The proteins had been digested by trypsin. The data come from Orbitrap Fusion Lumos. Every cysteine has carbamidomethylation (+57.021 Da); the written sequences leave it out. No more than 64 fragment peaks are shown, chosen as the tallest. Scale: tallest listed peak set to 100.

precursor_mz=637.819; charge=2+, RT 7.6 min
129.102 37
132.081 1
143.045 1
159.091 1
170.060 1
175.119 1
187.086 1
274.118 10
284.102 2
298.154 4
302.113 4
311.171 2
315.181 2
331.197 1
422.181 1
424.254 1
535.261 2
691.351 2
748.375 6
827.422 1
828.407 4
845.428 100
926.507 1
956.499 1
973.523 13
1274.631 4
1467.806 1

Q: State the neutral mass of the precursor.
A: 1273.623 Da, which is the difference m/z − 1.00728 multiplied by 2.

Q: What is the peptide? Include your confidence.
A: DWKPGGVISCR, probability 99%

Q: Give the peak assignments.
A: imm W (159.09); y1 (175.12); a2 (274.12); b2-H2O (284.10); b2 (302.11); internal PGGV (311.17); internal WK (315.18); y3 (422.18); internal PGGVI (424.25); y4 (535.26); y6 (691.35); y7 (748.38); y8-H2O (827.42); y8-NH3 (828.41); y8 (845.43); y9-NH3 (956.50); y9 (973.52); precursor (1274.63)

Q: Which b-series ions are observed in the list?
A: b2.

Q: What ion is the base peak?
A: The ion at m/z 845.428 is y8, corresponding to the last 8 residues (PGGVISCR), charge 1+.